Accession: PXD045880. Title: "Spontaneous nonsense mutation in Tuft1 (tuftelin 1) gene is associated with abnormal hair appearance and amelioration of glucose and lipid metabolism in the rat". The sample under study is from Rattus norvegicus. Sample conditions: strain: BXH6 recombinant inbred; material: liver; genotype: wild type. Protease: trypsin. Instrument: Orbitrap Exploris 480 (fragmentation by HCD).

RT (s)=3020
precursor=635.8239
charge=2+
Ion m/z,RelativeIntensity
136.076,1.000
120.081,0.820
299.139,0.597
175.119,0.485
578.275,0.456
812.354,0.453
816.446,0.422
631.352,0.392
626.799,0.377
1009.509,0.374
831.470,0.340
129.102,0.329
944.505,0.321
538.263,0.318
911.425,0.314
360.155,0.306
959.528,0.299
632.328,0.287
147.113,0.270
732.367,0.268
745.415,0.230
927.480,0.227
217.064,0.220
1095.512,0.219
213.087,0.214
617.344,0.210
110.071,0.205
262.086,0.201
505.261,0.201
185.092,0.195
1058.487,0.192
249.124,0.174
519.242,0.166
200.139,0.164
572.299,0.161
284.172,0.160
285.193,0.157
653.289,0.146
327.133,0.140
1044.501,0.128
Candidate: YYQAILEENK (0.99)
Modifications: none; Molecular formula: C58H87N13O19; Calculated mass: 1269.6241 Da; Precursor error: +7.2 ppm; Share of listed intensity explained: 33%; Cleavages seen: 6 of 9; Protein: Tubulin tyrosine ligase like 12 (Ttll12, D4A1Q9); Precursor neutral mass: 1269.633 Da; Stretches of unproven order: E7-N9
Assigned peaks:
147.113  y1
519.242  y4
632.328  y5
745.415  y6
816.446  y7
944.505  y8
327.133  b2
129.102  y1-H2O
927.480  y8-NH3
299.139  a2
136.076  immonium Y